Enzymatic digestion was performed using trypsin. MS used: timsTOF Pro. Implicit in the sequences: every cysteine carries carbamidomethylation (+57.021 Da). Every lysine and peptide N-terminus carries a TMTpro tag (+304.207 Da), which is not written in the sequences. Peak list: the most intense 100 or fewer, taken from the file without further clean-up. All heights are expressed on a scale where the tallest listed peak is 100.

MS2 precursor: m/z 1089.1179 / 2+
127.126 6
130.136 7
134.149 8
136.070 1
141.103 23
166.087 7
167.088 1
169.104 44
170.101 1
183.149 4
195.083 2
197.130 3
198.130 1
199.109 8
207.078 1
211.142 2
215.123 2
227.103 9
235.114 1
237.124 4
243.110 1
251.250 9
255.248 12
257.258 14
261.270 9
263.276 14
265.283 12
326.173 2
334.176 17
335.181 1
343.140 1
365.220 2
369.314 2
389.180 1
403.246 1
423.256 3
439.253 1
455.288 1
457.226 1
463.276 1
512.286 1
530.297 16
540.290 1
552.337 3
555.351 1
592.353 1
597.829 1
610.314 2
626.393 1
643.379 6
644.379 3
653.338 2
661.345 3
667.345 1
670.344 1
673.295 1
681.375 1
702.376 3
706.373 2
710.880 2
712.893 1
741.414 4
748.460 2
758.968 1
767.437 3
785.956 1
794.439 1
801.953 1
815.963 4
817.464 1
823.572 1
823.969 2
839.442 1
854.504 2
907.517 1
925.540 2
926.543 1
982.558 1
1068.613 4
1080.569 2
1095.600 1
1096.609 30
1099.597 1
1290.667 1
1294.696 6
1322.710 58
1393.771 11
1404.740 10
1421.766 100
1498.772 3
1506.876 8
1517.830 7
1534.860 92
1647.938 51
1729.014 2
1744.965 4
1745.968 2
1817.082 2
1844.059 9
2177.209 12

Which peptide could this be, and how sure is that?
HIADLAGNPEVILPVPAF, 0.99

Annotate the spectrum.
y1: 166.087
y2: 237.124
y3: 334.176
y5: 530.297
y6: 643.379
b2: 555.351
b3: 626.393
b4: 741.414
b5: 854.504
b6: 925.540
b7: 982.558
b8: 1096.609
b10: 1322.710
b11: 1421.766
b12: 1534.860
b13: 1647.938
b14: 1744.965
b15: 1844.059
b6-H2O: 907.517
b10-NH3(2+): 653.338
b11-NH3: 1404.740
b11-H2O(2+): 702.376
b12-NH3: 1517.830
b13-NH3(2+): 815.963
a8: 1068.613
a11: 1393.771
int(LP-CO): 183.149
int(PV): 197.130
int(PE-CO): 199.109
int(LP): 211.142
int(PE): 227.103
int(AGN): 243.110
int(PEV): 326.173
int(PVPA): 365.220
int(PEVI): 439.253
int(EVIL): 455.288
int(PEVIL): 552.337
reporter ion: 127.126
reporter ion: 130.136
reporter ion: 134.149
y3 M+1: 335.181
y6 M+1: 644.379
b6 M+1: 926.543
b14 M+1: 1745.968